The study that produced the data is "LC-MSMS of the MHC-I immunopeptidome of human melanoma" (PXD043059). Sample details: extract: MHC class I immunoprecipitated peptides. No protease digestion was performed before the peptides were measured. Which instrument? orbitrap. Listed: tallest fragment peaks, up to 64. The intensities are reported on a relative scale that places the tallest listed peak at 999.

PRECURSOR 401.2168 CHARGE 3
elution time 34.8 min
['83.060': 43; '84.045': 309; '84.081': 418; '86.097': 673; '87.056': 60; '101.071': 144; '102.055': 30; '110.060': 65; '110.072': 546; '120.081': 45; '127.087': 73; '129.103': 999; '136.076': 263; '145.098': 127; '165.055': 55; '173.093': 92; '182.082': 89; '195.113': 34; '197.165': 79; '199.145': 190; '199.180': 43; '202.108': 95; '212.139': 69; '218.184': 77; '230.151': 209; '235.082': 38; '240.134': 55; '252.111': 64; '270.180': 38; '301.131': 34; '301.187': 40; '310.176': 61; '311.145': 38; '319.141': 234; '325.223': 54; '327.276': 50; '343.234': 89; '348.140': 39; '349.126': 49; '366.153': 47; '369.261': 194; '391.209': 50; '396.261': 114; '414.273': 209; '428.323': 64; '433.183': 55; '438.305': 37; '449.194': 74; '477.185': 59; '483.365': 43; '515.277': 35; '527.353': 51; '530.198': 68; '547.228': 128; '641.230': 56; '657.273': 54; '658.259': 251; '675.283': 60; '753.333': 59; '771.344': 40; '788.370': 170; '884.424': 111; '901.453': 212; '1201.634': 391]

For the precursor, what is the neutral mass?
By the relation M = (m/z − 1.00728) × 3, M is 1200.629 Da.

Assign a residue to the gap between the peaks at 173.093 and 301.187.
The match is lysine (K): gap 128.094, residue mass 128.095.

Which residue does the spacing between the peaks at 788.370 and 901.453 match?
A difference of 113.083 is observed; it matches leucine or isoleucine (L/I), residue mass 113.084.

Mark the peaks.
y1+ +Y = 182.08, y2+ +H = 319.14, y3+ +N = 433.18, y4+ +N = 547.23, y5+ +Q = 675.28, y6+ +I = 788.37, y7+ +L = 901.45, y8++ +K = 515.28, b2+ +AT = 173.09, b3+ +K = 301.19, b4+ +L = 414.27, b5+ +I = 527.35, y2-H2O+ = 301.13, y4-NH3+ = 530.20, y5-NH3+ = 658.26, y6-NH3+ = 771.34, y7-NH3+ = 884.42, b4-H2O+ = 396.26, a2+ = 145.10, parent+ = 1201.63, internal-TK-H2O = 212.14, internal-TK = 230.15, internal-NH = 252.11, internal-TKL-H2O = 325.22, internal-TKL = 343.23, internal-NNH = 366.15, imm Q-NH3 = 84.05, imm K-NH3 = 84.08, imm L/I = 86.10, imm N = 87.06, imm Q = 101.07, imm H = 110.07, imm Y = 136.08

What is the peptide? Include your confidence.
ATKLIQNNHY, 99%

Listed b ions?
b2, b3, b4 and b5.

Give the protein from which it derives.
Spectrin alpha chain, non-erythrocytic 1 (SPTAN1, Q13813), residues 530 to 539.

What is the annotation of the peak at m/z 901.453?
The peak at m/z 901.453 is assigned to y7+, which represents the last 7 residues (LIQNNHY), charge 1+.

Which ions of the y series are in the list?
y1, y2, y3, y4, y5, y6, y7 and y8.